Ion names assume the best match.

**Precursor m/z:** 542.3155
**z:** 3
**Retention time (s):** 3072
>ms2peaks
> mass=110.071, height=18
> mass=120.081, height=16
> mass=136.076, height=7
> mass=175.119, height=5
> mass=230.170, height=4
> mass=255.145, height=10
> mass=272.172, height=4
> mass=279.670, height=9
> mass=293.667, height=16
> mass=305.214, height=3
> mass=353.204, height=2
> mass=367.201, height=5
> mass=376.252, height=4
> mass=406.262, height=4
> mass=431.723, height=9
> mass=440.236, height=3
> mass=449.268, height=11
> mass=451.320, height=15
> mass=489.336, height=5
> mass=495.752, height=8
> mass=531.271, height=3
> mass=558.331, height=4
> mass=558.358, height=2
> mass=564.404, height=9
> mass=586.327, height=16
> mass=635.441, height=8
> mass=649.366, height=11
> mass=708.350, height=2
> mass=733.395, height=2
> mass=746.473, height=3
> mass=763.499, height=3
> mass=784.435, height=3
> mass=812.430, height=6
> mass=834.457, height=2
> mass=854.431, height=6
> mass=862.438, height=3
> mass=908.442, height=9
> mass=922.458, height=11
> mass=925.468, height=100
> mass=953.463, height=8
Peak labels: 451.320 y1; 564.404 y2; 635.441 y3; 763.499 y4; 449.268 b2; 586.327 b3; 293.667 b3²⁺; 733.395 b4; 367.201 b4²⁺; 862.438 b5; 431.723 b5²⁺; 495.752 b6²⁺; 531.271 b7²⁺; 746.473 y4-NH3; 558.331 a3; 110.071 immonium H; 120.081 immonium F; 305.214 tag ion
Best candidate: [+304.2071]-SGHFEQAIK[+304.2071]
Assignment confidence: very high, 99%
Monoisotopic mass: 1623.9230 Da
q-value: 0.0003
Source protein: Spectrin beta chain, non-erythrocytic 1 (Sptbn1, Q62261)
Residues: 691-699
Order not fixed by the main ion series: S1-G2

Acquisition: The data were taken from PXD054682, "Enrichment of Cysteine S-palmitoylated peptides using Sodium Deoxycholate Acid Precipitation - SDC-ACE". Species in the dataset: Acyrthosiphon pisum and Mus musculus. Carbonate membrane enrichment, NEM blocking of free cysteines, Lys-C/trypsin digestion, TMTpro labelling, SDC acid precipitation, DTT de-palmitoylation and iodoacetamide alkylation, high-pH RP fractionation into 20 fractions; nanoLC C18, Orbitrap Exploris 480, HCD. Protease used: trypsin. Ion dissociation was performed by HCD.